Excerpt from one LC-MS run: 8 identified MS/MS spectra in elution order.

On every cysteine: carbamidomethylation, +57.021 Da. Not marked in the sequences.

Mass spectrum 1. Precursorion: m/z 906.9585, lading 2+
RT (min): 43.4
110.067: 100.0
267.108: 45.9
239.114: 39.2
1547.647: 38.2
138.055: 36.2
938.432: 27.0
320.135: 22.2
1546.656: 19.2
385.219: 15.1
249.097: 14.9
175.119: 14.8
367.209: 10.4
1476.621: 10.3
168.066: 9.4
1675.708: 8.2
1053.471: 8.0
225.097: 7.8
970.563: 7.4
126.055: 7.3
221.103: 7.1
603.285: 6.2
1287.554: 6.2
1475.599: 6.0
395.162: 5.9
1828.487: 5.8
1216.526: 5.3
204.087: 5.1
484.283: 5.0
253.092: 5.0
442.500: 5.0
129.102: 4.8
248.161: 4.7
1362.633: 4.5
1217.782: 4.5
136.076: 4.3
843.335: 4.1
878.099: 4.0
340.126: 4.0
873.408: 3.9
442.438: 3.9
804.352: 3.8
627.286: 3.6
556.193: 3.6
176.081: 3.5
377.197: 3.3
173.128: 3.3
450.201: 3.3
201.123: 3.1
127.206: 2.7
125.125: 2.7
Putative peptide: SLSHDSTDPLLYVHTK
Posterior probability: 0.90
Mods: none
Formula: C80H125N21O27
Error: -1.6 ppm
Explained intensity: 13%
Backbone bonds with an ion: 7 of 15
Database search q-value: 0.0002
Observed mass: 1811.902 Da
Residues whose order the peaks leave open: S1-L2, S3-S6, T7-D8, P9-L10, L11-Y12, T15-K16
Explained peaks:
  129.102 y1-H2O
  136.076 imm Y
  173.128 a2
  201.123 b2
  248.161 y2
  367.209 y3-H2O
  385.219 y3
  484.283 y4
  627.286 b6
  843.335 b8
  970.563 y8
  1053.471 b10
Further peaks fit a co-eluting peptide: HEAGMAYDYTAPEMAR, charge 2, m/z 906.89; its peaks: y1 175.119, b2 267.108, y3 377.197, b4 395.162, y5 603.285, y8 938.432, y10 1216.526, y11 1287.554, y14 1546.656, y15 1675.708

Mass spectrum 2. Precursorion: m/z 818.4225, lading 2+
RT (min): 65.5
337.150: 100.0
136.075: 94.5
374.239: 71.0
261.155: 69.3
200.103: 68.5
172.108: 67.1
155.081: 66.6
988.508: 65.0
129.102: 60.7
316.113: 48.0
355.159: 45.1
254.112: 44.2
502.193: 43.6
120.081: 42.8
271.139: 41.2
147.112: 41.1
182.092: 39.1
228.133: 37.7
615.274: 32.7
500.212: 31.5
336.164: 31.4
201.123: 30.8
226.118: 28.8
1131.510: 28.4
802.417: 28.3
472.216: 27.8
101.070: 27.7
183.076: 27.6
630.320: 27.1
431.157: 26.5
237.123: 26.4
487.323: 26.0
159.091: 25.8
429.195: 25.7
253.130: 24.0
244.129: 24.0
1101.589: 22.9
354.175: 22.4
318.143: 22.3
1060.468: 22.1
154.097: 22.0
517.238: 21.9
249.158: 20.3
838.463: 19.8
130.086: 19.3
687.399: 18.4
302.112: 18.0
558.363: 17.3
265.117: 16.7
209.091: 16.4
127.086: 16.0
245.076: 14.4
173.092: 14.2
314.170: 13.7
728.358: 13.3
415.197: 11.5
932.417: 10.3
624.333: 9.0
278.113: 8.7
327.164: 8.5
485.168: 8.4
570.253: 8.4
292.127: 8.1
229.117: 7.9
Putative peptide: QAATYIWDEAILNK
Posterior probability: 0.99
Mods: none
Formula: C75H114N18O23
Error: +0.0 ppm
Explained intensity: 73%
Backbone bonds with an ion: 10 of 13
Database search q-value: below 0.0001
Observed mass: 1634.830 Da
Residues whose order the peaks leave open: Q1-A2, T4-Y5, W7-D8
Explained peaks:
  101.070 a1
  129.102 y1-H2O
  130.086 y1-NH3
  136.075 imm Y
  147.112 y1
  155.081 AT-H2O internal
  159.091 imm W
  172.108 a2
  173.092 AT internal
  182.092 b2-H2O
  183.076 b2-NH3
  200.103 b2
  228.133 LN internal
  237.123 TY-CO internal
  244.129 y2-NH3
  245.076 DE internal
  253.130 b3-H2O
  254.112 b3-NH3
  261.155 y2
  265.117 TY internal
  271.139 b3
  302.112 WD internal
  314.170 EAI internal
  316.113 DEA internal
  354.175 b4-H2O
  355.159 b4-NH3
  374.239 y3
  415.197 IWD internal
  429.195 DEAI internal
  431.157 WDE internal
  487.323 y4
  502.193 WDEA internal
  517.238 b5-H2O
  558.363 y5
  630.320 b6-H2O
  687.399 y6
  932.417 b8-NH3
  988.508 y8
  1060.468 b9-H2O
  1101.589 y9
  1131.510 b10-H2O

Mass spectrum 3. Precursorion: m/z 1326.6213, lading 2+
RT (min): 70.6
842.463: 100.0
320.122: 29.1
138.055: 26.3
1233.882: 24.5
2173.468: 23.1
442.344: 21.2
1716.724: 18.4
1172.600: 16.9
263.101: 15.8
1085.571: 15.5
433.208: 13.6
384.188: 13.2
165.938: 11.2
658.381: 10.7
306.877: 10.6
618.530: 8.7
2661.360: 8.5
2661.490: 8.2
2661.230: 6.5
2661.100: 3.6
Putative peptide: DFGLEQNSVEDVFSGGEPSAQQLAK
Posterior probability: 0.90
Mods: none
Formula: C114H174N30O43
Error: -2.7 ppm
Explained intensity: 56%
Backbone bonds with an ion: 7 of 24
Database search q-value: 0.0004
Observed mass: 2651.228 Da
Residues whose order the peaks leave open: D1-F2, E5-F13, G15-E17, P18-S19, A20-K25
Explained peaks:
  263.101 b2
  320.122 b3
  384.188 PSAQ internal
  433.208 b4
  658.381 y6
  842.463 y8
  1085.571 y11
  1172.600 y12

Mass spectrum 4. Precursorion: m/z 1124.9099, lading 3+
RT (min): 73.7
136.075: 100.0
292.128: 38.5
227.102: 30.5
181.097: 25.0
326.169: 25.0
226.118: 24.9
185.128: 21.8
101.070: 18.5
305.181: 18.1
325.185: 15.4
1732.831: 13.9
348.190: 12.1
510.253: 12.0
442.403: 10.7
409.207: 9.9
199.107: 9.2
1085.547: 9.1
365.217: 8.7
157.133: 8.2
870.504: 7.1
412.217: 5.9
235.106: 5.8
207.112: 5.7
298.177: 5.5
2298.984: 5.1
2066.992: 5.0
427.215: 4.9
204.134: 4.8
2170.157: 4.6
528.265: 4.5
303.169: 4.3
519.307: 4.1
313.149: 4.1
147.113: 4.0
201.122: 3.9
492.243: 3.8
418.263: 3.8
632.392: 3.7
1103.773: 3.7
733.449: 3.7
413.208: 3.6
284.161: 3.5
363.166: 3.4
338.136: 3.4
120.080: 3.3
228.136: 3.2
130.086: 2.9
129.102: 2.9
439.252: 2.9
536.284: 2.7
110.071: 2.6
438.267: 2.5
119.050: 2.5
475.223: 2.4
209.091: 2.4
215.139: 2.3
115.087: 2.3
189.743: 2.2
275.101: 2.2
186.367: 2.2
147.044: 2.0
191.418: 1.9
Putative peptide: IAYQPEVTTISPQVINFDELEDHTLTITGK
Posterior probability: 0.90
Mods: none
Formula: C151H238N36O51
Error: -1.7 ppm
Explained intensity: 56%
Backbone bonds with an ion: 12 of 29
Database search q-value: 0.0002
Observed mass: 3371.708 Da
Residues whose order the peaks leave open: I1-A2, Q4-S11, P12-I15, N16-D22
Explained peaks:
  101.070 imm Q
  110.071 imm H
  120.080 imm F
  129.102 y1-H2O
  130.086 y1-NH3
  136.075 imm Y
  147.113 y1
  157.133 a2
  185.128 b2
  201.122 y4-NH3 2+
  204.134 y2
  298.177 ISP internal
  305.181 y3
  313.149 SPQ internal
  325.185 PQV internal
  326.169 PEV internal
  348.190 b3
  363.166 AYQ internal
  412.217 SPQV internal
  418.263 y4
  427.215 PEVT internal
  438.267 PQVI internal
  519.307 y5
  528.265 PEVTT internal
  632.392 y6
  733.449 y7
  870.504 y8
  1085.547 y19 2+
  1732.831 y15

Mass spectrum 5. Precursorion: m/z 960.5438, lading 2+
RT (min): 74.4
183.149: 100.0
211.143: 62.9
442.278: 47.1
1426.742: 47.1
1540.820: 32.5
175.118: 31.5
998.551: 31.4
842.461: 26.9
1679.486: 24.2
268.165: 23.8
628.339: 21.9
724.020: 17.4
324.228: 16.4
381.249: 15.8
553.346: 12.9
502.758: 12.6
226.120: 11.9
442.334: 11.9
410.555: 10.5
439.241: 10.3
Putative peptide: GLPIIAEDLGVITPQVER
Posterior probability: 0.90
Mods: none
Formula: C86H146N22O27
Error: +0.1 ppm
Explained intensity: 38%
Backbone bonds with an ion: 7 of 17
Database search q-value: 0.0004
Observed mass: 1919.073 Da
Residues whose order the peaks leave open: G1-P3, A6-L9, G10-V11, I12-T13, P14-E17
Explained peaks:
  175.118 y1
  268.165 b3
  324.228 LPI internal
  381.249 b4
  628.339 y5
  842.461 y7
  998.551 y9
  1426.742 y13

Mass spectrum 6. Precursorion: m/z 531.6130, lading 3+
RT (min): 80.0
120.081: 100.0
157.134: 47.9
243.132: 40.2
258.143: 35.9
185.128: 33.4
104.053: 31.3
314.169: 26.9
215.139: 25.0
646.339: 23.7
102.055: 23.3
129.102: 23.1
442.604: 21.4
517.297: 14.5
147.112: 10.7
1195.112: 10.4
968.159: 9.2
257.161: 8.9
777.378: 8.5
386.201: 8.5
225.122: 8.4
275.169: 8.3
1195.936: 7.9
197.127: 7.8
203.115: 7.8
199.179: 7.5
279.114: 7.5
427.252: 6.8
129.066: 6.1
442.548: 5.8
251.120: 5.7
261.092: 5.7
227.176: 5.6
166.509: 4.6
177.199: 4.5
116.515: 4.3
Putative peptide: ALELLEFMELEQK
Posterior probability: 0.99
Mods: none
Formula: C72H117N15O23S
Error: +0.3 ppm
Explained intensity: 84%
Backbone bonds with an ion: 8 of 12
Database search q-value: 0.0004
Observed mass: 1591.817 Da
Residues whose order the peaks leave open: A1-L2, L5-F7, L10-E11
Explained peaks:
  102.055 imm E
  104.053 imm M
  120.081 imm F
  129.102 y1-H2O
  147.112 y1
  157.134 a2
  185.128 b2
  199.179 LL-CO internal
  215.139 LE-CO internal
  225.122 LE-H2O internal
  227.176 LL internal
  243.132 LE internal
  251.120 FM-CO internal
  257.161 y2-H2O
  258.143 y2-NH3
  275.169 y2
  279.114 FM internal
  314.169 b3
  386.201 y3-H2O
  427.252 b4
  517.297 y4
  646.339 y5
  777.378 y6

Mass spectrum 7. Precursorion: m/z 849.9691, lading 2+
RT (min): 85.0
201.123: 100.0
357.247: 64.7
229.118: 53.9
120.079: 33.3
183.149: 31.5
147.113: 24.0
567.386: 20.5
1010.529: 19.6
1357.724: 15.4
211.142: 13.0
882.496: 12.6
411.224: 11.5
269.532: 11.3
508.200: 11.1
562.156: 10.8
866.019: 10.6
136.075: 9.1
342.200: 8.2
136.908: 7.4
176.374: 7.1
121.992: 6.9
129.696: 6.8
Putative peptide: DILSFLQADEPLPIK
Posterior probability: 0.90
Mods: none
Formula: C79H127N17O24
Error: -0.2 ppm
Explained intensity: 79%
Backbone bonds with an ion: 6 of 14
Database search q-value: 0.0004
Observed mass: 1697.924 Da
Residues whose order the peaks leave open: D1-I2, S4-Q7, A8-E10, P11-L12, P13-I14
Explained peaks:
  120.079 imm F
  147.113 y1
  183.149 PL-CO internal
  201.123 a2
  211.142 PL internal
  229.118 b2
  342.200 b3
  357.247 y3
  411.224 b4-H2O
  567.386 y5
  882.496 y8
  1357.724 y12

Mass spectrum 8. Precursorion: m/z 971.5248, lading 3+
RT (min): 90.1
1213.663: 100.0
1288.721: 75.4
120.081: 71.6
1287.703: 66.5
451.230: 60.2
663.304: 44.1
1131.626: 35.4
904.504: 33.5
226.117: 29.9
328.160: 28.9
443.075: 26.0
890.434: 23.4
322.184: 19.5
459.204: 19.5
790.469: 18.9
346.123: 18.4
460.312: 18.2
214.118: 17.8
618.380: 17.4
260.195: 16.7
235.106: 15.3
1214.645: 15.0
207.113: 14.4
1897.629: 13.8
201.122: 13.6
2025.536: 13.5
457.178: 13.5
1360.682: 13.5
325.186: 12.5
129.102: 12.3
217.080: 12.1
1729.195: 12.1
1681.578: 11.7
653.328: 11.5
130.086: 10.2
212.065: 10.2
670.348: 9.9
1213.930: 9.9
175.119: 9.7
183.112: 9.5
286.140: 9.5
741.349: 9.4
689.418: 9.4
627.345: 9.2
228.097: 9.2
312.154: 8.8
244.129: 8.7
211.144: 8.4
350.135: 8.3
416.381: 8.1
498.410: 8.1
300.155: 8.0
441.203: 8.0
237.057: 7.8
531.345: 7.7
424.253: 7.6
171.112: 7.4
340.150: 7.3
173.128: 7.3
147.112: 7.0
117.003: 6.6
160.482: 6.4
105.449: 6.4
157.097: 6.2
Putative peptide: LSEELDAVVGSVVNNVGVNLNTASASLLK
Posterior probability: 0.90
Mods: none
Formula: C125H214N34O45
Error: +0.8 ppm
Explained intensity: 44%
Backbone bonds with an ion: 12 of 28
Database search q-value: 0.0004
Observed mass: 2911.553 Da
Residues whose order the peaks leave open: L1-S2, L5-V16, G17-V18, N19-L20, S26-L27
Explained peaks:
  129.102 y1-H2O
  130.086 y1-NH3
  147.112 y1
  173.128 a2
  183.112 b2-H2O
  201.122 b2
  226.117 VGS-H2O internal
  244.129 VGS internal
  260.195 y2
  286.140 DAV internal
  300.155 LDA internal
  312.154 b3-H2O
  328.160 VNN internal
  346.123 SEE internal
  441.203 b4-H2O
  459.204 b4
  460.312 y4
  531.345 y5
  618.380 y6
  689.418 y7
  790.469 y8
  904.504 y9
  1131.626 y11
  1213.663 y12-NH3
  1287.703 y13

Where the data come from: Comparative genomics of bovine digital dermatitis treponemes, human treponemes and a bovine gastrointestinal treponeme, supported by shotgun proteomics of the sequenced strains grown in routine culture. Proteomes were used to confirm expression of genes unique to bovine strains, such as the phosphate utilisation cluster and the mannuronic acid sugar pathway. Recorded for this sample: material: cell pellet. enzyme=trypsin. The instrument used was Q Exactive.